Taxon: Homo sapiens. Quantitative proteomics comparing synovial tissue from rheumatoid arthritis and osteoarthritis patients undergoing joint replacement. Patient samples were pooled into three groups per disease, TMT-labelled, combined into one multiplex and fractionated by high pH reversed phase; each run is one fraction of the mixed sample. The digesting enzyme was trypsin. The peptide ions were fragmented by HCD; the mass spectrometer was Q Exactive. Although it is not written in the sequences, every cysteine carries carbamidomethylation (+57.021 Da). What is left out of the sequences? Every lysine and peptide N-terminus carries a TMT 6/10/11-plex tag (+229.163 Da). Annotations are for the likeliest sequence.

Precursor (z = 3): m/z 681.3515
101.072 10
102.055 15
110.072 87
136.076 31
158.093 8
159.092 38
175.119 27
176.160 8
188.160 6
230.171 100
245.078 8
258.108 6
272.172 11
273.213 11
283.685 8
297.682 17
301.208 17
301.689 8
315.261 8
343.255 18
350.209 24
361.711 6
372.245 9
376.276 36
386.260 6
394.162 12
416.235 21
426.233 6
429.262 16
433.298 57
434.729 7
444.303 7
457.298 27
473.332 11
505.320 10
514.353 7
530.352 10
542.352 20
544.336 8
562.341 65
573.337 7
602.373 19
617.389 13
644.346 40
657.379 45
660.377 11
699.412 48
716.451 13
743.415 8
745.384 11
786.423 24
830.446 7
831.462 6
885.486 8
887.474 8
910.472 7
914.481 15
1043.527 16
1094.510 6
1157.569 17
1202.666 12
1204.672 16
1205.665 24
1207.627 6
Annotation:
y1 +K 376.276
y2 +G 433.298
y3 +E 562.341
y4(2+) +H 350.209
y5 +W 885.486
b1 +A 301.208
b2 +A 372.245
b3 +G 429.262
b4 +I 542.352
b5 +D 657.379
b6 +E 786.423
b7 +Q 914.481
b8 +E 1043.527
b9 +N 1157.569
y3-18 544.336
y5-17(2+) 434.729
a1 273.213
a4 514.353
internal DE 245.078
internal EQ 258.108
imm Q 101.072
imm E 102.055
imm H 110.072
imm W 159.092
whole tag 230.171
Proposed peptides:
  AAGIDEQENWHEGK - 0.99
PTMs: only the fixed ones
Molecular formula: C83[13C]8H138N22[15N]2O29
Calculated mass: 2041.0271 Da
Explained intensity: 56%
Cleavages seen: 13 of 13
Observed mass: 2041.033 Da
Order not shown by the fragments: none